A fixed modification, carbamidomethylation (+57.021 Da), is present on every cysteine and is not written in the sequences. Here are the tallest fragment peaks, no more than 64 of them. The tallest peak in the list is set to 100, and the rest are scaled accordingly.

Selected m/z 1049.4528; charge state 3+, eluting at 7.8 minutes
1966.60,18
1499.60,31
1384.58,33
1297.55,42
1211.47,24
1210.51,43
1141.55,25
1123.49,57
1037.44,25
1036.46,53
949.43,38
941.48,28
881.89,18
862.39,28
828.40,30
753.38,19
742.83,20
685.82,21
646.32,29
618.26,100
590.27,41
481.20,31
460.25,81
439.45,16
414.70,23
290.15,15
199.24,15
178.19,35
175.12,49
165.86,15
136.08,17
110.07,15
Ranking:
1) DVEHHPLLAENDNYDSSSSSSSEADVADR, probability 99%
Formula: C127H192N38O56; Calculated mass: 3145.3344 Da; Precursor mass error: +0.7 ppm; Share of listed intensity explained: 84%; Backbone bonds with an ion: 19 of 28; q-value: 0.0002; Residues the ladder does not order: D1-H4, P6-L7, A9-E10, N11-D12, S22-E23, A24-D25, V26-A27
Fragment ions: 618.26 b5, 460.25 y4, 1123.49 y11, 1036.46 y10, 175.12 y1, 1210.51 y12, 1297.55 y13, 590.27 a5, 949.43 y9, 1384.58 y14, 481.20 b4, 1499.60 y15, 828.40 b7, 646.32 y6, 941.48 b8, 862.39 y8, 1141.55 b10, 414.70 b7++, 685.82 b12++, 742.83 b13++, 881.89 b15++, 136.08 immonium Y, 290.15 y2, 110.07 immonium H

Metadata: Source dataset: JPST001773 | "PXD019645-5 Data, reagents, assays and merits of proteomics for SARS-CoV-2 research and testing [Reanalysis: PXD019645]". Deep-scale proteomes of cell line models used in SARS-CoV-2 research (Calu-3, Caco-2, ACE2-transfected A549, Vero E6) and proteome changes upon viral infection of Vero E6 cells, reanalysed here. Protein cleavage by trypsin. The spectra were recorded on Orbitrap Fusion Lumos.